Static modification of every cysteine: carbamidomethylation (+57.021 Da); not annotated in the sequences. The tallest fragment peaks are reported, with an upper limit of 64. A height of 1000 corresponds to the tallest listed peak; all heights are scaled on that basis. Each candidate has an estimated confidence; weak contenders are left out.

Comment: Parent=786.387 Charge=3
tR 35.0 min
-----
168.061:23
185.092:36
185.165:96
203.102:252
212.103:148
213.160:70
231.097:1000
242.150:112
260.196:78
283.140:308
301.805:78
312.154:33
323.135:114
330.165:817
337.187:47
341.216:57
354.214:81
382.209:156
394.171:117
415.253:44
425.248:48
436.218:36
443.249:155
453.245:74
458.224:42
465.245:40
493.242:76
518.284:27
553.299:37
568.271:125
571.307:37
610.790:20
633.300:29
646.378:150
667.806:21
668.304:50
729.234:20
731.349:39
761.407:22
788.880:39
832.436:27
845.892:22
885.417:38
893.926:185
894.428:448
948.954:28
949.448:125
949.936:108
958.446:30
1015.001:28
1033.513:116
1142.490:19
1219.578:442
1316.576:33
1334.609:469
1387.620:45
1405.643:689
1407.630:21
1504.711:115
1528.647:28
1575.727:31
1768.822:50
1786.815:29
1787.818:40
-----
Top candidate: TEVIQPNAVAN[Deamidated]GESNADKEELK
Certainty: very high
Modified residues: deamidation on N11; Elemental formula: C98H161N27O40; Calculated monoisotopic mass: 2356.1394 Da; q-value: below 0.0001; Protein: OTU domain-containing protein (SMACR_08372, A0A8S8ZPL2); Position in protein: 283-304; Neutral mass: 2356.139 Da
What each peak is: VI-28 internal (185.165), a(2) (203.102), PN internal (212.103), VI internal (213.160), b(2) (231.097), IQ internal (242.150), y(2) (260.196), PNA internal (283.140), b(3)-18 (312.154), b(3) (330.165), VIQ internal (341.216), PNAV internal (382.209), a(4) (415.253), b(4) (443.249), IQPN internal (453.245), y(4) (518.284), b(5)-18 (553.299), PNAVAN[Deamidated] internal (568.271), b(5) (571.307), y(5) (646.378), y(12)^2+ (667.806), y(6) (761.407), y(7) (832.436), y(17)-17^2+ (885.417), y(17)^2+ (893.926), y(18)-18^2+ (948.954), y(18)-17^2+ (949.448), y(9) (1033.513), y(11) (1219.578), y(12) (1334.609), y(13)-18 (1387.620), y(13) (1405.643), y(14) (1504.711), y(17)-18 (1768.822)

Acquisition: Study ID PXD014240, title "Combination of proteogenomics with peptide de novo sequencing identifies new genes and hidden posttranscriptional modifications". The biological source of the sample is Sordaria macrospora. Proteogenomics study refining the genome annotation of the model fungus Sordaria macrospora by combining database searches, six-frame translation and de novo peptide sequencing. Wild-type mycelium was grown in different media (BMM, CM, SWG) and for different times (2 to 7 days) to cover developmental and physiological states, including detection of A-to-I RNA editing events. Conditions of this sample: strain: R19027 (wild type); genotype: wild type; genome: PRJNA391581; material: mycelium; time: 7 days; medium: BMM liquid medium; method: trypsin digestion, pH 8. Enzyme used for proteolysis: trypsin.